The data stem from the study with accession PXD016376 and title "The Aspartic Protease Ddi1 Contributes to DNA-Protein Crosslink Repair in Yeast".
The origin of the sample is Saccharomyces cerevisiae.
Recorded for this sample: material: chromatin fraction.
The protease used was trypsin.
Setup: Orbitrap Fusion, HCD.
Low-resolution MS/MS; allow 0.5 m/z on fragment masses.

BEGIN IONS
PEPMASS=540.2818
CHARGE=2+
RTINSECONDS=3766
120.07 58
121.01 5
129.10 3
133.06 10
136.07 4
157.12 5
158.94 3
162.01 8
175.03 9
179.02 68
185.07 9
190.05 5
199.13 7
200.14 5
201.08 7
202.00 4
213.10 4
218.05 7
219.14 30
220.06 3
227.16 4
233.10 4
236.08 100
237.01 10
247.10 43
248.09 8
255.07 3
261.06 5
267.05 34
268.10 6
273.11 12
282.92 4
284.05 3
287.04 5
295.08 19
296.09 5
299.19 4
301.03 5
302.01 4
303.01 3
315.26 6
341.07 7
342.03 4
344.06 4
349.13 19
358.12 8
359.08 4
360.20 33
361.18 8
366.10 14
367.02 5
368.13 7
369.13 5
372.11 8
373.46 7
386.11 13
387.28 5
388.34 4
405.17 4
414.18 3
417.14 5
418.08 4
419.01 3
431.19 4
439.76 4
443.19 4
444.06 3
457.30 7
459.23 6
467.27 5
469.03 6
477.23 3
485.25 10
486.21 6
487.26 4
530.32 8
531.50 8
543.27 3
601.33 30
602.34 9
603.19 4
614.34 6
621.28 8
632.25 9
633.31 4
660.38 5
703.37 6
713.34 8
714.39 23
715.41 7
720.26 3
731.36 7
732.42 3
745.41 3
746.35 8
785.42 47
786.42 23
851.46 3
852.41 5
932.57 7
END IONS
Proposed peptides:
* VFLVGSGAIGC[+57.0215], 0.99
Mods: carbamidomethylation on C11
Intensity explained: 39%
Bond coverage: 8 of 10
Protein's organism: Saccharomyces cerevisiae
Peptide ends: one end was not made by the enzyme
Fragment annotation: 179.02 = y1 +C[+57.0215], 236.08 = y2 +G, 349.13 = y3 +I, 477.23 = y5 +GA, 621.28 = y7 +GS, 720.26 = y8 +V, 247.10 = b2 +VF, 360.20 = b3 +L, 660.38 = b7, 731.36 = b8 +A, 218.05 = y2-18, 713.34 = b8-18, 219.14 = a2, 120.07 = immonium F, 361.18 = b3 13C, 732.42 = b8 13C